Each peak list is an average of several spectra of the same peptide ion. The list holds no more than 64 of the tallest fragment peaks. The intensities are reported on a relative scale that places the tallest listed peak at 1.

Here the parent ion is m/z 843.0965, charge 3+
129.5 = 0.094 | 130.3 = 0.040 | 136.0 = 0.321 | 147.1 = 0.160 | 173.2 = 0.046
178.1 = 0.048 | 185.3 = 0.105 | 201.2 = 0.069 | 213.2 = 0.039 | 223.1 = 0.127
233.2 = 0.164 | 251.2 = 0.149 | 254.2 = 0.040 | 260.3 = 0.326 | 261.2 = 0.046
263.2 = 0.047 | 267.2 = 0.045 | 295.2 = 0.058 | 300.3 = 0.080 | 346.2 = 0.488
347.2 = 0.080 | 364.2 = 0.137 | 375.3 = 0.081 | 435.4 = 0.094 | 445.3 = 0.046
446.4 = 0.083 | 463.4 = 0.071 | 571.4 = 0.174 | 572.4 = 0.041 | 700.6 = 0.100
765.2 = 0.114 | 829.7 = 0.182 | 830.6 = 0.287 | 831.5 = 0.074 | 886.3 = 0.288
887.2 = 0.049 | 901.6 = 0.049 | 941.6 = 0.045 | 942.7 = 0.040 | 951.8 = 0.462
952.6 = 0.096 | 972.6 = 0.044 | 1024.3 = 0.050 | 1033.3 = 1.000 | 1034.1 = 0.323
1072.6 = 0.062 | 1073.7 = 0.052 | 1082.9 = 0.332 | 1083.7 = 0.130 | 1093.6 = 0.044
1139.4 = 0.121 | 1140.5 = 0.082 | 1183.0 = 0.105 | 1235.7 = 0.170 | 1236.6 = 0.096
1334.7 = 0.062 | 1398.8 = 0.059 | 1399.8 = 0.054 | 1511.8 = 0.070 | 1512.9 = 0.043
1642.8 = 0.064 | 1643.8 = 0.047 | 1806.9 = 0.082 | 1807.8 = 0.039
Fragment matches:
- Imm-Y, 136.0
- y1, 147.1
- a2, 223.1
- b2-H2O, 233.2
- b2, 251.2
- y2, 260.3
- b3-H2O, 346.2
- b3, 364.2
- y3, 375.3
- a4, 435.4
- b4-H2O, 445.3
- y4, 446.4
- b4, 463.4
- y14^2+, 700.6
- y15^2+, 765.2
- y16^2+, 829.7
- y8, 830.6
- y8 13C, 831.5
- y17^2+, 886.3
- y9, 901.6
- b17^2+, 941.6
- y18^2+, 951.8
- y10, 972.6
- y19^2+, 1033.3
- y20^2+, 1082.9
- y21^2+, 1139.4
- y22^2+, 1183.0
- y15-NH3, 1511.8
- y15-NH3 13C, 1512.9
Assignment: YSLVYMIEEGVRDAAPSSLADIK (99%)
PTMs: none; Molecular formula: C112H179N27O37S; Monoisotopic mass: 2526.2676 Da; Explained intensity: 68%; Order taken from the database: G10-D13, P16-S17, S18-L19

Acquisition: The sample was sourced from Zea mays. Acquired with HCD fragmentation. The fragment scans are low resolution (about ±0.5 m/z).